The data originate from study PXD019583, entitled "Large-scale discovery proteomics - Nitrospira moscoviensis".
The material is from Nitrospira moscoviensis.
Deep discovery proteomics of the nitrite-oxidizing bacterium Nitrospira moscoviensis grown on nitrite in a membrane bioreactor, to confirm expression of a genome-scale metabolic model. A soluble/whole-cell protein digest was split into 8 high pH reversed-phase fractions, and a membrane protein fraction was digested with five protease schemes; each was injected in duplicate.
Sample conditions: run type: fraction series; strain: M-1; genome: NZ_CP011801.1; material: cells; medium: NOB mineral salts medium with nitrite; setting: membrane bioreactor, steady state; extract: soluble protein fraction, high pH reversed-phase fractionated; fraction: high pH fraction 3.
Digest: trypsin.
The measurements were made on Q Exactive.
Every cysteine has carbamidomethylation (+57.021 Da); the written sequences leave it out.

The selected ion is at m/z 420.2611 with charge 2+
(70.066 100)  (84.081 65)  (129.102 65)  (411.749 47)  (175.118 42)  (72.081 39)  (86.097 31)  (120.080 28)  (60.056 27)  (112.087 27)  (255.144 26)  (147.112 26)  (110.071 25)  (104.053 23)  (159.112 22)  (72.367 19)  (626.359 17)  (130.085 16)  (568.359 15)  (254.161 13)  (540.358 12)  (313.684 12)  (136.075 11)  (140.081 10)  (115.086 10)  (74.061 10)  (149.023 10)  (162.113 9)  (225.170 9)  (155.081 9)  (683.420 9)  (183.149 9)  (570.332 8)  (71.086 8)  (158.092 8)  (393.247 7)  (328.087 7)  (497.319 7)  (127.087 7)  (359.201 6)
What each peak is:
m/z 70.066: P immonium
m/z 411.749: prec-17^2+
m/z 175.118: y1
m/z 72.081: V immonium
m/z 86.097: L/I immonium
m/z 112.087: R-17 immonium
m/z 255.144: y2-17
m/z 568.359: b5
m/z 254.161: y2-18
m/z 540.358: a5
m/z 683.420: y6
m/z 570.332: y5
m/z 158.092: y1-17
m/z 497.319: b4
Potential peptides:
  RLVQAPR, very high
Theoretical neutral mass: 838.5137 Da; Bonds covered: 5 of 6; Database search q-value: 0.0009; Residues whose order the peaks leave open: V3-Q4